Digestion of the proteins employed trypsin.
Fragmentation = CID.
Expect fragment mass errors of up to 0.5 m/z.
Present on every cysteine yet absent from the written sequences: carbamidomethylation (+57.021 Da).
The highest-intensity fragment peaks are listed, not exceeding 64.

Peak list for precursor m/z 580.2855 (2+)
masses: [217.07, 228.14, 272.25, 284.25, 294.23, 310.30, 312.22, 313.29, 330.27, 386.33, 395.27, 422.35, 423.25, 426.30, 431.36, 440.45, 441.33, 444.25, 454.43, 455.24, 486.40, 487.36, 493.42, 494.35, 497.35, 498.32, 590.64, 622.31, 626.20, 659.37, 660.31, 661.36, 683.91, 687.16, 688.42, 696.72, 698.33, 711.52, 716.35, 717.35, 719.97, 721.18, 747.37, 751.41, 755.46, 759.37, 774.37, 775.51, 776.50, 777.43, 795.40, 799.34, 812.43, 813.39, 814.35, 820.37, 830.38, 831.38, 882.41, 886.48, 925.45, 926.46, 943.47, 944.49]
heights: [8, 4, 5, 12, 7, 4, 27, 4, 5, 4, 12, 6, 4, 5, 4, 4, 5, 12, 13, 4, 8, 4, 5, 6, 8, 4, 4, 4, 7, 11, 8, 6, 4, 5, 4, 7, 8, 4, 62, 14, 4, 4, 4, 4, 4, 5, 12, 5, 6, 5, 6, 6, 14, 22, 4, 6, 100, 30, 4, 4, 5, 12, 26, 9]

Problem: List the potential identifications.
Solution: DTINGTYTFK (confident)

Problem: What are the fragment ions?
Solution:
ion	m/z
b2	217.07
y2	294.23
b3-H2O	312.22
y3	395.27
b4-H2O	426.30
b4	444.25
y5	659.37
y6-H2O	698.33
y6	716.35
y6 M+1	717.35
b7-H2O	747.37
y7-H2O	812.43
y7-NH3	813.39
y7-NH3 M+1	814.35
y7	830.38
y7 M+1	831.38
y8-H2O	925.45
y8-NH3	926.46
y8	943.47
y8 M+1	944.49

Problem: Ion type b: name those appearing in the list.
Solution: b2 and b4.

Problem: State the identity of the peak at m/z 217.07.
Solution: m/z 217.07 is labelled b2, which refers to the first 2 residues (DT), charge 1+.